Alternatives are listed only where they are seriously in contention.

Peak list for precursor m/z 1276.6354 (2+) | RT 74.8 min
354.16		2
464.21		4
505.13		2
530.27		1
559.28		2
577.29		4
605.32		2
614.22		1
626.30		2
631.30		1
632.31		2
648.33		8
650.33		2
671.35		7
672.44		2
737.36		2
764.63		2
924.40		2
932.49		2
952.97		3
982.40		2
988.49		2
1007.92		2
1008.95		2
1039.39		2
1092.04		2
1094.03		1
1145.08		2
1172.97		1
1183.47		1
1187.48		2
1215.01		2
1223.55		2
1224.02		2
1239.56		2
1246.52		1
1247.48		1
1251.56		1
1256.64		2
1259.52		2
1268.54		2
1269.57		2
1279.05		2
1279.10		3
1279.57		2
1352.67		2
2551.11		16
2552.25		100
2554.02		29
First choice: TYAQIAPGGTVQYTDTITPWSPGK (60%)
Precursor neutral mass: 2551.256 Da
Explained peaks:
- y6, 671.35
- y18^2, 952.97
- y19^2, 988.49
- b4, 464.21
- b5, 577.29
- b6, 648.33
- b5-H2O, 559.28
- b6-NH3, 631.30
- prec, 2552.25

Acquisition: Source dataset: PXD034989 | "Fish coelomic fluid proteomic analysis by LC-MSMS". The proteins underwent trypsin digestion. Instrument | timsTOF Pro.